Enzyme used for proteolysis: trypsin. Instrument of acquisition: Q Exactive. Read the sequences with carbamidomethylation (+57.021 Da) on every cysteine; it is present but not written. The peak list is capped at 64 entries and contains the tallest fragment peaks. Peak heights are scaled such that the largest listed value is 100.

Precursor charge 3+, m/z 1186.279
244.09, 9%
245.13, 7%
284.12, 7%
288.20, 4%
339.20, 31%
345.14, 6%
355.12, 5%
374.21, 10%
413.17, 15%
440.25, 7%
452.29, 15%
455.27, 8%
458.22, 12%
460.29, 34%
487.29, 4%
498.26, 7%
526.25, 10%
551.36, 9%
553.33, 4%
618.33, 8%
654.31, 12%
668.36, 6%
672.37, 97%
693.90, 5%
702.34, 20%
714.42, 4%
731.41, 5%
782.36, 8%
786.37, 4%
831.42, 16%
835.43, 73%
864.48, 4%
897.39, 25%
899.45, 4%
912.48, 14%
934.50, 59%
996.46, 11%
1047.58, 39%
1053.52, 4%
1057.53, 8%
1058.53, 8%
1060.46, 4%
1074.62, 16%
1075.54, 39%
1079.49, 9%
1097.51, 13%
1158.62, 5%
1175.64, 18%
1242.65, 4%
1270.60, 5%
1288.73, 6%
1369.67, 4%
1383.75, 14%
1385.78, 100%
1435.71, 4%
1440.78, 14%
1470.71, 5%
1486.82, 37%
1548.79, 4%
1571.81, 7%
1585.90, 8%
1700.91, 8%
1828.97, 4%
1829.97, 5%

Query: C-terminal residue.
Arginine, i.e. R.

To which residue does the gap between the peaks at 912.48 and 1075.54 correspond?
The step is 163.06; tyrosine (Y) has residue mass 163.06 and matches it.

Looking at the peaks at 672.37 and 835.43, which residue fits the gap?
The distance between the peaks is 163.06, which fits the residue mass of tyrosine (Y), 163.06.

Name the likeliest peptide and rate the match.
LTQDPFPLYPGEEIQQDVTPLQIVYPDTALR, 99%

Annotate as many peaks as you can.
1385.78 → y12
672.37 → y6
835.43 → y7
934.50 → y8
1047.58 → y9
1075.54 → b9
1486.82 → y13
460.29 → y4
339.20 → internal-PLQ
702.34 → b6
1175.64 → y10
413.17 → internal-PGEE
452.29 → internal-PLQI
912.48 → b8
654.31 → internal-PGEEIQ
458.22 → b4
526.25 → internal-PGEEI
374.21 → internal-PLY
551.36 → internal-PLQIV
244.09 → internal-QD
782.36 → b7-NH3
618.33 → internal-PFPLY
1585.90 → y14
1700.91 → y15
1057.53 → b9-H2O
455.27 → internal-PFPL
245.13 → internal-PF
284.12 → internal-PGE
440.25 → internal-TPLQ
498.26 → internal-PDTAL
345.14 → internal-TQD
1288.73 → y11
1158.62 → y10-NH3
1829.97 → y16 isotope
714.42 → internal-PLQIVY
1828.97 → y16
288.20 → y2

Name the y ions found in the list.
y2, y4, y6, y7, y8, y9, y10, y11, y12, y13, y14, y15 and y16.

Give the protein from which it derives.
Major vault protein (mvp, A0A8C4DMN4), residues 105 to 135.